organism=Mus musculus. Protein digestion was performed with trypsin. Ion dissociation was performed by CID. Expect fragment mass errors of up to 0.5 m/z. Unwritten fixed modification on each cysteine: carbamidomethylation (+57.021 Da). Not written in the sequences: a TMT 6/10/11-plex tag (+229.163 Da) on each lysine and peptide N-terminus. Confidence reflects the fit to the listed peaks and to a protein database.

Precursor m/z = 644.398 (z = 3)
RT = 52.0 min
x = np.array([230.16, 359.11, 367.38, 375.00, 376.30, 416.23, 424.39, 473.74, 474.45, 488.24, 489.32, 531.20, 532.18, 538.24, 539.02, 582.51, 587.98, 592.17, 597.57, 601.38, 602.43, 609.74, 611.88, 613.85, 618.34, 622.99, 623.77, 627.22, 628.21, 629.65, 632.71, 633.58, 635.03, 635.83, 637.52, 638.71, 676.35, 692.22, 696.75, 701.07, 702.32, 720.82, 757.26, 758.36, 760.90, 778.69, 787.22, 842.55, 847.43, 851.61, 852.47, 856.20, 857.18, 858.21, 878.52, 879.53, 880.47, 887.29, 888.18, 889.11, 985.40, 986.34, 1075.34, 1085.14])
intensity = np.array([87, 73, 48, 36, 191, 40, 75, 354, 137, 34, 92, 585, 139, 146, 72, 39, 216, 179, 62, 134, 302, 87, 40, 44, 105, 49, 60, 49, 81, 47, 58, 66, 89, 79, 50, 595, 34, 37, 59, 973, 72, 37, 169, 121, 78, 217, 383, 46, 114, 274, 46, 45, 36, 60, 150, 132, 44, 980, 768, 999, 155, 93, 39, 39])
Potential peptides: {"EGDLIVEVNKK": "high"}
Mods: only the fixed ones | Elemental formula: C78[13C]12H154N17[15N]3O25 | Monoisotopic mass: 1930.1708 Da | Share of listed intensity explained: 41% | Bond coverage: 8 of 10 | Protein: Membrane-associated guanylate kinase, WW and PDZ domain-containing protein 1 (Magi1, Q6RHR9) | Residues: 674-684 | Species: Mus musculus | Precursor neutral mass: 1930.172 Da
What each peak is: 376.30 is y1; 416.23 is b2; 473.74 is y4^2; 531.20 is b3; 532.18 is b3 iso1; 538.24 is y5^2; 587.98 is y6^2; 638.71 is p-18^3; 701.07 is y8^2; 757.26 is b5; 778.69 is b10^2; 787.22 is y10^2; 847.43 is y3; 985.40 is b7; 986.34 is b7 iso1